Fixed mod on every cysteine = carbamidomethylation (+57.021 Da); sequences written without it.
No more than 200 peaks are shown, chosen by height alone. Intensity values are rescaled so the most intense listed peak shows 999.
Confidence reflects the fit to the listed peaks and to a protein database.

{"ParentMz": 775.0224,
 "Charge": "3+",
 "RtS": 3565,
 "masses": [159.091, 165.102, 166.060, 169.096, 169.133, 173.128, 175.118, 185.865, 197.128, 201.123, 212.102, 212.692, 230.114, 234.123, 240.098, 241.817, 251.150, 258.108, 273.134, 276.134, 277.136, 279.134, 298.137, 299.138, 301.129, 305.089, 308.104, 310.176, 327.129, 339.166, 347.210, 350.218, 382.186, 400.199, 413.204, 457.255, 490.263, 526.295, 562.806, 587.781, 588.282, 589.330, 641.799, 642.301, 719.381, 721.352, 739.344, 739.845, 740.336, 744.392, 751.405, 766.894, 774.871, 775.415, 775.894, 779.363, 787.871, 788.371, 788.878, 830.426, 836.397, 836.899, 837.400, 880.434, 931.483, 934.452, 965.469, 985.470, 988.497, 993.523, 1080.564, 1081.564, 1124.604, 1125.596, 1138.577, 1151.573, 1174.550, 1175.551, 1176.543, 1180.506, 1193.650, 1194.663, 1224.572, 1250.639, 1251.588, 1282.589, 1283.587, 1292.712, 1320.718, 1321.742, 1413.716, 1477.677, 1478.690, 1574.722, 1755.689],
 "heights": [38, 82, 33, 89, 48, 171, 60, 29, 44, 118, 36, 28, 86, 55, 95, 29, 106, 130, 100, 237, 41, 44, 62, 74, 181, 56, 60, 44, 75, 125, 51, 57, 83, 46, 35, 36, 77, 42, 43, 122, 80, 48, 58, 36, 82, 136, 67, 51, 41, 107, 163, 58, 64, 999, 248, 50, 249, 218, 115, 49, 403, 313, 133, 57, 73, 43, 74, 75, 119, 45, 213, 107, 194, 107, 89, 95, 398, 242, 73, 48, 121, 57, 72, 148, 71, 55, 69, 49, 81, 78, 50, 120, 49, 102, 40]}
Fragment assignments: 173.128 a2; 201.123 b2; 212.102 internal-AAS-18; 230.114 internal-AAS; 298.137 internal-PEA; 305.089 internal-CGS; 339.166 internal-GSPP; 739.344 y13(2+); 739.845 y13(2+) iso1; 779.363 y14-17(2+); 787.871 y14(2+); 788.371 y14(2+) iso1; 788.878 y14(2+) iso2; 836.397 b16(2+); 836.899 b16(2+) iso1; 837.400 b16(2+) iso2; 1251.588 y11; 1477.677 y13; 1478.690 y13 iso1; 1574.722 y14
Best candidate: SLFCGSPPPEAASEKLESCEK
Confidence in the match: fairly confident
Formula: C98H155N25O36S2
Theoretical neutral mass: 2322.0508 Da
Bond coverage: 5 of 20
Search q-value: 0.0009
Protein: Chloride channel protein 2 (CLCN2, P51788)
Protein positions: 726-746
Probably co-isolated: HYVYGPLPQSFDK, charge 2, m/z 775.88; its peaks: 301.129 b2; 400.199 b3; 721.352 y6; 931.483 y8; 1151.573 y10; 1250.639 y11

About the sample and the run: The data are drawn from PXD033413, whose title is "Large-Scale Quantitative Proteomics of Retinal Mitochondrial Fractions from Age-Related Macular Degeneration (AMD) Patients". The sample originates from Homo sapiens. Conditions of this sample: material: retinal pigment epithelium, organelle-enriched fraction; clinical group: no AMD (Minnesota Grading System stage 1). The protein sample was treated with trypsin for digestion. Data acquired on Orbitrap Fusion Lumos.